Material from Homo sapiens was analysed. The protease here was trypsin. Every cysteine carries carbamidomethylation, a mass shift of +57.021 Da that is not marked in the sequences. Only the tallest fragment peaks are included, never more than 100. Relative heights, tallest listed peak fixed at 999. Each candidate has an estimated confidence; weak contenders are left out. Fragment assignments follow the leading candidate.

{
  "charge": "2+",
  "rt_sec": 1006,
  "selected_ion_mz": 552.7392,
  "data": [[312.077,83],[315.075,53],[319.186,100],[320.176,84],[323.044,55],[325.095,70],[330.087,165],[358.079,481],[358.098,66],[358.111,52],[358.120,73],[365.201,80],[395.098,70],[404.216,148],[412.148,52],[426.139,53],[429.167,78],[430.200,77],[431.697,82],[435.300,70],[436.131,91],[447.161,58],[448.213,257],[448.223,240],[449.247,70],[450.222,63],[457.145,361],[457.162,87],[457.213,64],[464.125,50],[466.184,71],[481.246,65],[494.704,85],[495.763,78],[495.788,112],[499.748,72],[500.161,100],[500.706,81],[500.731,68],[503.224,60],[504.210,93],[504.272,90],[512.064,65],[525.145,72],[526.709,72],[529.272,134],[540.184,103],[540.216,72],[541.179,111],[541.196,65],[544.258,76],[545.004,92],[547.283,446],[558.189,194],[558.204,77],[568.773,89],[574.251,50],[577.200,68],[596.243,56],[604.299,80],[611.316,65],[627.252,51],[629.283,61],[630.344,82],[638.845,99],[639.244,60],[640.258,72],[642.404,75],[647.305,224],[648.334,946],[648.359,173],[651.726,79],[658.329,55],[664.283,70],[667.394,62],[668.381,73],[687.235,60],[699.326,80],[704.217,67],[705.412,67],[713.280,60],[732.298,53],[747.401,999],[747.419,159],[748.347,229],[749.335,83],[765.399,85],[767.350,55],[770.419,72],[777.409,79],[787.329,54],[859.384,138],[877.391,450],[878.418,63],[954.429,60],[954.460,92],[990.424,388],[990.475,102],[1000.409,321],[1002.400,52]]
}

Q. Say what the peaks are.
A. 747.401 = y7, 648.334 = y6, 358.079 = b2, 547.283 = y5, 990.424 = y8, 457.145 = b3, 448.213 = y4, 558.189 = b4, 330.087 = a2, 529.272 = y5-H2O, 541.179 = b4-NH3, 540.184 = b4-H2O, 365.201 = y7-H2O++, 430.200 = y4-H2O, 639.244 = b5-H2O

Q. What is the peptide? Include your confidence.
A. NY(+79.97)VTVESGR
Certainty: 99%

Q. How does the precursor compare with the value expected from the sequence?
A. Compared with the calculated m/z (552.7397), the error amounts to -0.9 ppm.

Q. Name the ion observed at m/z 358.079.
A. At m/z 358.079 the ion is b2, which denotes the first 2 residues (NY), charge 1+.